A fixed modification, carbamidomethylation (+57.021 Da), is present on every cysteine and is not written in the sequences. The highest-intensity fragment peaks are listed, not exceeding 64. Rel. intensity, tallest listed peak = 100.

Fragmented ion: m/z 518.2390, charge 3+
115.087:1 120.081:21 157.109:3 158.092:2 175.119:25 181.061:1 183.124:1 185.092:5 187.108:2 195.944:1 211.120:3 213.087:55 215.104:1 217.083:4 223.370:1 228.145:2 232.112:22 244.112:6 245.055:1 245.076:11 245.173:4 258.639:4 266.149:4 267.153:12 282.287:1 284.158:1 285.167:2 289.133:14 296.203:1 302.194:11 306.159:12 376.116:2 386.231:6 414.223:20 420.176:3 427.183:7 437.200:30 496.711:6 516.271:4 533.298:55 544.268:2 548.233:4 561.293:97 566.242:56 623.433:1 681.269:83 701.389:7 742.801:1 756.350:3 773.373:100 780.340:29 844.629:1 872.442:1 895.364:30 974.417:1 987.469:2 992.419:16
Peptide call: RAWFPDVDEMMR - very strong, 99%
Modified residues: none; Elemental formula: C68H101N19O19S2; Calculated mass: 1551.6963 Da; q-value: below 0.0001; Source protein: Heat shock protein Hsp20 (hsp20-4, A0A060HNB5); Species: Nitrososphaera viennensis; Neutral mass: 1551.695 Da
Assigned peaks: 120.081 is immonium F, 157.109 is y1-H2O, 158.092 is y1-NH3, 175.119 is y1, 185.092 is int(PD-CO), 187.108 is int(DV-CO), 211.120 is b2-NH3, 213.087 is int(PD), 215.104 is int(DV), 217.083 is int(DE-CO), 228.145 is b2, 245.076 is int(DE), 289.133 is y2-NH3, 306.159 is y2, 376.116 is int(DEM), 386.231 is a3, 414.223 is b3, 420.176 is y3-NH3, 427.183 is int(PDVD), 437.200 is y3, 496.711 is y8 2+, 533.298 is a4, 544.268 is b4-NH3, 548.233 is y4-H2O, 561.293 is b4, 566.242 is y4, 681.269 is y5, 756.350 is b6-NH3, 773.373 is b6, 780.340 is y6, 872.442 is b7, 895.364 is y7, 987.469 is b8, 992.419 is y8

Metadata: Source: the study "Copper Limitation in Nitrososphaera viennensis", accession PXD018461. In terms of species, the sample is from Nitrososphaera viennensis EN76. Sample details: strain: EN76; material: cells; treatment: copper limitation (TETA chelator); time: 13 days; extract: TRIzol protein extract. The protease used was trypsin. The mass spectrometer used for acquisition was Q Exactive Plus. Fragment peaks have been charge-reduced to 1+ wherever their charge could be determined.